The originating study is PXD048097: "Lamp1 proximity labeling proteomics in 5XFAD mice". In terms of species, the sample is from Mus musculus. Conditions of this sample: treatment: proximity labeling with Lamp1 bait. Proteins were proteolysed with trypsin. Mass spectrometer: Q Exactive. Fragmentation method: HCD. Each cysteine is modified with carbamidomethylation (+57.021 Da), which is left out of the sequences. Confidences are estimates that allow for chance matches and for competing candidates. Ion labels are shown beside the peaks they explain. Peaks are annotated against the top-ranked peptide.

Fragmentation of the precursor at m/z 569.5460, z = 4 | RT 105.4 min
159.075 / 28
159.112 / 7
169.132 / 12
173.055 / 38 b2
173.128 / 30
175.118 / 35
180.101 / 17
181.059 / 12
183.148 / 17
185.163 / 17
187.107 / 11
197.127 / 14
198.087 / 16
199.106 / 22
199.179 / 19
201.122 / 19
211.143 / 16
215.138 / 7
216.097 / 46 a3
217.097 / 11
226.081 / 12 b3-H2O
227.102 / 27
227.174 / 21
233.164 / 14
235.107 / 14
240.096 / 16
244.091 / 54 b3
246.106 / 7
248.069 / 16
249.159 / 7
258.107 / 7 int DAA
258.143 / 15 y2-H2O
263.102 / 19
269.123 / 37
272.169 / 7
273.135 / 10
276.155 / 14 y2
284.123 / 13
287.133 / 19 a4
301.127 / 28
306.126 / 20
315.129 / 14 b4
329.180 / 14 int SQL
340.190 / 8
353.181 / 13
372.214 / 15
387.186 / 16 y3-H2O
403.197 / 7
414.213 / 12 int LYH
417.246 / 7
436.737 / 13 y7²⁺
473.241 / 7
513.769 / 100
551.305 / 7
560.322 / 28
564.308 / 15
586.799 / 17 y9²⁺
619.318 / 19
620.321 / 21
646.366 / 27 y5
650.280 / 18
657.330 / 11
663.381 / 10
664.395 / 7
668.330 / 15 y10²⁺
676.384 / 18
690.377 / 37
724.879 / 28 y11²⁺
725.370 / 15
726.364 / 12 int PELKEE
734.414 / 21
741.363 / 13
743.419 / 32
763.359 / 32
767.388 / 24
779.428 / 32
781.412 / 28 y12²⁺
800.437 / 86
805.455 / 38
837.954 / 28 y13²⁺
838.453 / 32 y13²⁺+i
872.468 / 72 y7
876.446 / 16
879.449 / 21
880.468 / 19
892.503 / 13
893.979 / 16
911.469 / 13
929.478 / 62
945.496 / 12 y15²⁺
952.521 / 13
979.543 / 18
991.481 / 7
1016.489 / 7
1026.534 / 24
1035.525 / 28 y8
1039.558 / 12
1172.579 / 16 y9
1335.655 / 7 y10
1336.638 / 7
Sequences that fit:
- GDAAASQLILYHYPELKEEK | 0.99
Modifications: none
Chemical formula: C103H159N25O33
Calculated monoisotopic mass: 2274.1532 Da
Mass error: +0.7 ppm
Explained intensity: 29%
Source protein: ATP synthase mitochondrial F1 complex assembly factor 1 (Atpaf1, Q811I0)
Position in protein: 227-246
Species: Mus musculus
Observed mass: 2274.155 Da
Residues whose order the peaks leave open: G1-D2, S6-Q7, P14-E15, L16-E18, E19-K20
Another precursor seems to contribute: LPEGPPNFLR, charge 2, m/z 570.31; its peaks: y1 175.118, b2 211.143, y6 743.419, y7 800.437, y8 929.478, y9 1026.534